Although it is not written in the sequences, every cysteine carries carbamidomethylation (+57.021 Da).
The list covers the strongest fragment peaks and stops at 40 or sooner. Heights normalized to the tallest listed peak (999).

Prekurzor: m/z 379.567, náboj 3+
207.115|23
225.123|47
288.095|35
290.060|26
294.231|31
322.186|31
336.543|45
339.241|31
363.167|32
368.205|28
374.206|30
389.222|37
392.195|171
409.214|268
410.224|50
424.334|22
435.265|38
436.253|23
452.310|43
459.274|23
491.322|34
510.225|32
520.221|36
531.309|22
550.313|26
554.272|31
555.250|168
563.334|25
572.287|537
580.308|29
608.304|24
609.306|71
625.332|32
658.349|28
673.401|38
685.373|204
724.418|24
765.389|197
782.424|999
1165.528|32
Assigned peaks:
- 322.19: y2+ +FR
- 409.21: y3+ +S
- 572.29: y4+ +Y
- 685.37: y5+ +I
- 782.42: y6+ +P
- 392.20: y3-NH3+
- 554.27: y4-H2O+
- 555.25: y4-NH3+
- 765.39: y6-NH3+
- 339.24: internal-LKP
Ranking: {"ILKPIYSFR": 0.99}
Calculated monoisotopic mass: 1135.6754 Da
Intensity explained: 73%
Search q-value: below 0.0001
Source protein: Putative N6-adenine-specific DNA methylase (SAMN05444388_105241, A0A1M7BIS7)
Position in protein: 60-68
Observed mass: 1135.679 Da
Order not fixed by the main ion series: I1-K3, F8-R9

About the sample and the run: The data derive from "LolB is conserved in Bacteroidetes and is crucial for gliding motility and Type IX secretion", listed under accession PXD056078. The analysed material came from Flavobacterium johnsoniae. Enzyme: trypsin. Spectra were acquired on timsTOF Pro.